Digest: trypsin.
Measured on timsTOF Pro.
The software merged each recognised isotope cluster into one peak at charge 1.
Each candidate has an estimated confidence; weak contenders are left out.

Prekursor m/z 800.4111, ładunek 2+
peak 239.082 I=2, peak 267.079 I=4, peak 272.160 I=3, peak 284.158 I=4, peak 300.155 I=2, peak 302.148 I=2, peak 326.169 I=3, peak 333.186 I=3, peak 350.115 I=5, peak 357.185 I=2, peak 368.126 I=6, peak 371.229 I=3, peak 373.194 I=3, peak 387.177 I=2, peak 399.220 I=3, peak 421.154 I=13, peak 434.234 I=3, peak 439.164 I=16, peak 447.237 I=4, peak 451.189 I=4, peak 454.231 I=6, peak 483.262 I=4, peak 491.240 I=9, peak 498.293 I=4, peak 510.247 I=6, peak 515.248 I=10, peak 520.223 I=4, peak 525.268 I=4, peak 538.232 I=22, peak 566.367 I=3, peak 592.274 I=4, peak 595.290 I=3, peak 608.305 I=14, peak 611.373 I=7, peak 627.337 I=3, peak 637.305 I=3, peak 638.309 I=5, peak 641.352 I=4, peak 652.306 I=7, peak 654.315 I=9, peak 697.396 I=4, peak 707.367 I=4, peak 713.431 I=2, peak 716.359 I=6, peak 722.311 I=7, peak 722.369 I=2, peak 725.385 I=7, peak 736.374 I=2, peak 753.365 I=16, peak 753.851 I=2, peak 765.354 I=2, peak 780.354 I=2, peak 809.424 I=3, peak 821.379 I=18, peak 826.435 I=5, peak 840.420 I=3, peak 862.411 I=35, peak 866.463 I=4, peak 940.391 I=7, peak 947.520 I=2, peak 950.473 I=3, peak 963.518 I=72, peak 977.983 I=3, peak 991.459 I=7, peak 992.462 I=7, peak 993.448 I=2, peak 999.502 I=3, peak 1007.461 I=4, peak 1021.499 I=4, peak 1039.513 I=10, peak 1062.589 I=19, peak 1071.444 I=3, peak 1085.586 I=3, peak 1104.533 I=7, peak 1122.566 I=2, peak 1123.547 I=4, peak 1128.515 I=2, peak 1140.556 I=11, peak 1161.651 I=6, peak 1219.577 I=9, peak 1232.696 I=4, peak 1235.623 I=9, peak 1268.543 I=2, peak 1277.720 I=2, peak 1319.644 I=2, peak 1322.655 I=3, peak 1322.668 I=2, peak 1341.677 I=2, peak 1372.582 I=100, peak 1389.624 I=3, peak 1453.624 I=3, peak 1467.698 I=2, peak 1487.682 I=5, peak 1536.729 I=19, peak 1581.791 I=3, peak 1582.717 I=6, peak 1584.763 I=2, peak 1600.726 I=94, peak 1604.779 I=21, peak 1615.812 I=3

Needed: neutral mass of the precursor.
Neutral mass: 1598.808 Da; formula: (m/z − 1.00728) × 2.

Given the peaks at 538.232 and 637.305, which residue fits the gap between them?
The gap amounts to 99.073; the matching residue is valine (V) at residue mass 99.068.

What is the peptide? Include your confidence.
CYTAVVPLVYGGETK - 0.99

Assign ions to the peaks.
239.082 a2, 267.079 b2, 272.160 int(TAV), 350.115 b3-H2O, 368.126 b3, 371.229 int(TAVV), 421.154 b4-H2O, 439.164 b4, 491.240 y5, 520.223 b5-H2O, 538.232 b5, 637.305 b6, 654.315 y6, 753.365 y7, 866.463 y8, 963.518 y9, 1062.589 y10, 1161.651 y11, 1232.696 y12

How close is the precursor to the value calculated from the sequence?
m/z (calc) = 800.4080; error = +3.9 ppm.

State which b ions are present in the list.
b2, b3, b4, b5 and b6.

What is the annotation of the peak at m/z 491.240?
At m/z 491.240 the ion is y5, which denotes the last 5 residues (GGETK), charge 1+.

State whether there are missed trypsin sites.
Missed cleavages: none.